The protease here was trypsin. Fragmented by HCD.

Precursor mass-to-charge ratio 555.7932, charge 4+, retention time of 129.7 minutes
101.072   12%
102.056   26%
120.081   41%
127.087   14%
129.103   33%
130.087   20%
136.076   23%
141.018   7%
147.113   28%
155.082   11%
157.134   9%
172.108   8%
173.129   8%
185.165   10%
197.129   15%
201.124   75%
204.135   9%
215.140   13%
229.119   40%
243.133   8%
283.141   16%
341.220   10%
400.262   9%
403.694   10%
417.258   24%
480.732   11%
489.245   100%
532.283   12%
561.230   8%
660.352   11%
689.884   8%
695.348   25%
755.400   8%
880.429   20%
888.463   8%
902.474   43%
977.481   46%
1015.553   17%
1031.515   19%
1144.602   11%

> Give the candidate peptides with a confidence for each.
VEFLRNELEIPGQYDGRGK [0.99]

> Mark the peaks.
immonium Q = 101.072, immonium E = 102.056, immonium F = 120.081, internal-PG-CO = 127.087, y1-H2O = 129.103, y1-NH3 = 130.087, immonium Y = 136.076, y1 = 147.113, internal-PG = 155.082, y3-NH3++ = 172.108, a2 = 201.124, y2 = 204.135, internal-EL-CO = 215.140, b2 = 229.119, internal-EL = 243.133, internal-PGQ = 283.141, y7-NH3++ = 403.694, y4 = 417.258, y9-NH3++ = 480.732, y9++ = 489.245, y5 = 532.283, internal-PGQYD = 561.230, y6 = 695.348, y8 = 880.429, b7 = 888.463, y9 = 977.481

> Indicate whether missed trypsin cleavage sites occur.
missed=2; after R5 and R17.

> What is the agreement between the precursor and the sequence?
Taking 555.7906 as the calculated m/z, the error equals +4.6 ppm.